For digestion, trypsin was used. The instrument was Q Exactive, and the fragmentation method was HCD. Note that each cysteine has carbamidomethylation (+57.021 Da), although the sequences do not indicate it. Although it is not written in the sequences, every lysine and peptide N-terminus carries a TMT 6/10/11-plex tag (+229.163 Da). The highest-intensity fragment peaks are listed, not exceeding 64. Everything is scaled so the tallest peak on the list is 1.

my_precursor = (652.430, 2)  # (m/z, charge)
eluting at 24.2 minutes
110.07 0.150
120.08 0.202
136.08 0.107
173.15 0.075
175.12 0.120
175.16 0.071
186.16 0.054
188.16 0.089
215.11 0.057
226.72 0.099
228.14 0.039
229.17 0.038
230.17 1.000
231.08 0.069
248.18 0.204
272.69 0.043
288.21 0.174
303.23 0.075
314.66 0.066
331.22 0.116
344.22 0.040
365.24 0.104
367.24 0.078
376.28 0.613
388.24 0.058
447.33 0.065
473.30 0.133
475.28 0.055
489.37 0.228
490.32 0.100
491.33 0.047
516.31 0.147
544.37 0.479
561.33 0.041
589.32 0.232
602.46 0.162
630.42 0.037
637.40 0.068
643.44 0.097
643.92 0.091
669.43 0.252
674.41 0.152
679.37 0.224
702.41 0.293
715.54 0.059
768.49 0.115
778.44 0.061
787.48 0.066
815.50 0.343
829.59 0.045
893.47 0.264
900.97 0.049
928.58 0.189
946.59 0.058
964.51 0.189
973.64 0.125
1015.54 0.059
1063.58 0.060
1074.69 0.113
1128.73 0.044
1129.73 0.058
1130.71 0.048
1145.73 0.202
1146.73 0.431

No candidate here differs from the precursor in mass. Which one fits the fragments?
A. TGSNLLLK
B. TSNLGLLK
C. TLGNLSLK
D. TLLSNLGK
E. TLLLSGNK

Select A (TGSNLLLK).

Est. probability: 99%
Assignments:
- 376.28: y1
- 489.37: y2
- 602.46: y3
- 715.54: y4
- 829.59: y5
- 973.64: y7
- 331.22: b1
- 388.24: b2
- 475.28: b3
- 589.32: b4
- 702.41: b5
- 815.50: b6
- 928.58: b7
- 303.23: a1
- 561.33: a4
- 674.41: a5
- 643.92: parent-NH3++
- 230.17: intact tag